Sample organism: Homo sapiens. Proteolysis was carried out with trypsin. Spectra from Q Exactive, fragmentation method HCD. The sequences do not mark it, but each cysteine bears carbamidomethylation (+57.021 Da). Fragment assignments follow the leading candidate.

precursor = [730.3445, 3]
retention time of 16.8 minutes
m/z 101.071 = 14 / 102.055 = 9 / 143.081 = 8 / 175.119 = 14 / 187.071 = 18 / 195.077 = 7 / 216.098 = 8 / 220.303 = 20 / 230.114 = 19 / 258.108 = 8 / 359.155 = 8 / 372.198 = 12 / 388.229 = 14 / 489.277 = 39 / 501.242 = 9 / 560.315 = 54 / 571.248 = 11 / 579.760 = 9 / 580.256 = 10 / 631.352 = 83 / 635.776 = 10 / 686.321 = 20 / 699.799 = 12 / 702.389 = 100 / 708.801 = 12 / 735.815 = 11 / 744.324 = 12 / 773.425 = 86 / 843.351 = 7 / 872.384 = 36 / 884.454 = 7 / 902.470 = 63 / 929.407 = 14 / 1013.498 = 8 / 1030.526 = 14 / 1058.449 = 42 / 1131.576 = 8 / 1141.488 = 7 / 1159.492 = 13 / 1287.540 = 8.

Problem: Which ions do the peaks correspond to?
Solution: 175.12 is y1+ +R, 388.23 is y4+ +AAA, 489.28 is y5+ +T, 560.32 is y6+ +A, 631.35 is y7+ +A, 702.39 is y8+ +A, 773.43 is y9+ +A, 902.47 is y10+ +E, 1030.53 is y11+ +Q, 1131.58 is y12+ +T, 216.10 is b2+ +SQ, 372.20 is b3+ +R, 501.24 is b4+ +E, 686.32 is b6+ +GQ, 872.38 is b8+ +GE, 929.41 is b9+ +G, 1058.45 is b10+ +E, 1159.49 is b11+ +T, 580.26 is b11++, 708.80 is b13++ +QE, 744.32 is b14++ +A, 884.45 is y10-H2O+, 1013.50 is y11-NH3+, 1141.49 is b11-H2O+, 571.25 is b11-H2O++, 699.80 is b13-H2O++, 143.08 is int(AA), 187.07 is int(EG), 230.11 is int(TQ), 258.11 is int(QE), 359.16 is int(ETQ), 101.07 is immonium Q, 102.06 is immonium E

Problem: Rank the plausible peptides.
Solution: SQREGQGEGETQEAAAATAAAR (99%)

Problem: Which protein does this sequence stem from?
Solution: Epiplakin (EPPK1, P58107), residues 3678 to 3699.

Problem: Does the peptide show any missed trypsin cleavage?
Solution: 1 in total, after R3.

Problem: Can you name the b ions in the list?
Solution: b2, b3, b4, b6, b8, b9, b10, b11, b13 and b14.